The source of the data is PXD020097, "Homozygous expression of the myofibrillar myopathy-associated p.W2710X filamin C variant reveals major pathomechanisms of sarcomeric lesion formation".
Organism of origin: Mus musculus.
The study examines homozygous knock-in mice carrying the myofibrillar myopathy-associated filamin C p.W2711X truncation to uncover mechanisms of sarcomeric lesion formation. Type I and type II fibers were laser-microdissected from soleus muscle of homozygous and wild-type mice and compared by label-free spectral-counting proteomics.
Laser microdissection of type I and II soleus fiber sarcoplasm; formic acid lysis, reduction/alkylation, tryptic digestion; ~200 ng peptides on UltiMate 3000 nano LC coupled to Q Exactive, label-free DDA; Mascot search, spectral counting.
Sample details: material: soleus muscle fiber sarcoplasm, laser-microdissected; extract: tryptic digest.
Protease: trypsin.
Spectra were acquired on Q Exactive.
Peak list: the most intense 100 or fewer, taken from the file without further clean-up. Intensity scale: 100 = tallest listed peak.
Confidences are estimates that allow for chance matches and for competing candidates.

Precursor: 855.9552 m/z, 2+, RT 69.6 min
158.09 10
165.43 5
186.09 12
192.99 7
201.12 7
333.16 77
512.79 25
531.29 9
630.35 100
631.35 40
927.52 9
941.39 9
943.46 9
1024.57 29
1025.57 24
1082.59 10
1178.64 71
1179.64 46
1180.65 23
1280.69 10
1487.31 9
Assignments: 630.35 [y5], 927.52 [y8], 1024.57 [y9], 512.79 [y9(2+)], 186.09 [b2], 333.16 [b3], 158.09 [a2], 201.12 [int(VT)], 631.35 [y5 isotope], 1025.57 [y9 isotope]
Likeliest peptide: NAFVTPGPPSIPE[Carbamidomethyl]VTK (confidence 0.35)
Measured neutral mass: 1709.896 Da